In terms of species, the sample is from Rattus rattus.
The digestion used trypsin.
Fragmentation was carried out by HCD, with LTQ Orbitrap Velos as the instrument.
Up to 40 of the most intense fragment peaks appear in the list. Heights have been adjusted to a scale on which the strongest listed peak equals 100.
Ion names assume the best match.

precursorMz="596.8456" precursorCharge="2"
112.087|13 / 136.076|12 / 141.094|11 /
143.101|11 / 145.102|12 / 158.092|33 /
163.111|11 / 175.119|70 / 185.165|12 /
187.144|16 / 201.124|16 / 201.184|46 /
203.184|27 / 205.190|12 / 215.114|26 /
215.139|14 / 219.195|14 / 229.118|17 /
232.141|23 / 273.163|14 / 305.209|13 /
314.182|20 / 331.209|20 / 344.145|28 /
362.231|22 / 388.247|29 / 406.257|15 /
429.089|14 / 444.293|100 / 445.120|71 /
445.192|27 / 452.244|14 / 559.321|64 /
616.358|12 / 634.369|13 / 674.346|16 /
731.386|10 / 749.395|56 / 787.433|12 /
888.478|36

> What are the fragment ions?
mz,ion
175.119,y1
232.141,y2
331.209,y3
444.293,y4
559.321,y5
674.346,y6
787.433,y7
406.257,b1
634.369,b3
749.395,b4
158.092,y1-NH3
215.114,y2-NH3
314.182,y3-NH3
616.358,b3-H2O
731.386,b4-H2O
201.124,int. LD-CO
229.118,int. LD
344.145,int. LDD
112.087,imm. R-NH3
305.209,tag ion

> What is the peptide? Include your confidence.
1. (itraq8)-TLDDIVGR (prob. 0.99)

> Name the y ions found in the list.
y1, y2, y3, y4, y5, y6 and y7.

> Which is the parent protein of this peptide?
Dystonin (Dst, A0A8I5ZQD4, Rattus norvegicus), residues 4223 to 4230 (not unique: other genes encoding it, 1).

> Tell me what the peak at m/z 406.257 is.
At m/z 406.257: b1, corresponding to the first residue (T), charge 1+.